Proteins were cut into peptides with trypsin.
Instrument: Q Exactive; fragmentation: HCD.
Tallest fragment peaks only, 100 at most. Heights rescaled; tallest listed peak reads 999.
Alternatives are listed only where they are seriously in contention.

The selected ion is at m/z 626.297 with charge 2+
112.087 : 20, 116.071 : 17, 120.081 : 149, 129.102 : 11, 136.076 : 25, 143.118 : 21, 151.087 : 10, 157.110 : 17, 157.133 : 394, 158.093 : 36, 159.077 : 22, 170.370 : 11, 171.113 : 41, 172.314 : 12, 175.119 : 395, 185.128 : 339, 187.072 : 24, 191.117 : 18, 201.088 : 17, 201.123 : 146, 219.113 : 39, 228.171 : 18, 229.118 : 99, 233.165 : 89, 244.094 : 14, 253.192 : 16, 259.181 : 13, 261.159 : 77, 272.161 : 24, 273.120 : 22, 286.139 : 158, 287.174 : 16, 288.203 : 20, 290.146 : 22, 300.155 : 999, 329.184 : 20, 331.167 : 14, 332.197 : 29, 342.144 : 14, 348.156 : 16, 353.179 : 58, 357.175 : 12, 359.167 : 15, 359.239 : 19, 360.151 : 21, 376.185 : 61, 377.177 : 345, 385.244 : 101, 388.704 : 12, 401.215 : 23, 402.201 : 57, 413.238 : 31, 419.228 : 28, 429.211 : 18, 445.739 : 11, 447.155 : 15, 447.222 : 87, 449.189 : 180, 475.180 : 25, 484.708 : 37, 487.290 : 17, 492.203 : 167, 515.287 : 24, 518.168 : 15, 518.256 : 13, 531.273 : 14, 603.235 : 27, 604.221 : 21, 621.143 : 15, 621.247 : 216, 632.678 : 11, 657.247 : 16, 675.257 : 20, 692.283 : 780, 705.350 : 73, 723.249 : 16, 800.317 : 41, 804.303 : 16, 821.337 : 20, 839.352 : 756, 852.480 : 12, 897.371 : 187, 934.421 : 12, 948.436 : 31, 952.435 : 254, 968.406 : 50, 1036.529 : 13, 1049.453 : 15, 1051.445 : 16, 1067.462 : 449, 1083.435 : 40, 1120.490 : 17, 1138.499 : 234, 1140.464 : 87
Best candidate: IADLFAEDSDR, almost certain
Modifications: none | Intensity explained: 80% | Bonds covered: 10 of 10 | Stretches of unproven order: none
Ion assignments:
112.087,imm R-NH3
120.081,imm F
157.133,a2+
158.093,y1-NH3+
159.077,int(AD-CO)
175.119,y1+
185.128,b2+
187.072,int(AD)
191.117,int(FA-CO)
201.088,int(AE)
201.123,int(DL-CO)
219.113,int(FA)
229.118,int(DL)
233.165,int(LF-CO)
261.159,int(LF)
272.161,a3+
273.120,y2-NH3+
290.146,y2+
300.155,b3+
332.197,int(LFA)
348.156,int(FAE)
359.167,y3-H2O+
360.151,y3-NH3+
376.185,int(DLF)
377.177,y3+
385.244,a4+
413.238,b4+
447.222,int(ADLF)
475.180,y4-NH3+
492.203,y4+
603.235,y5-H2O+
604.221,y5-NH3+
621.247,y5+
675.257,y6-NH3+
692.283,y6+
821.337,y7-H2O+
839.352,y7+
934.421,y8-H2O+
952.435,y8+
1049.453,y9-H2O+
1067.462,y9+
1120.490,y10-H2O+
1138.499,y10+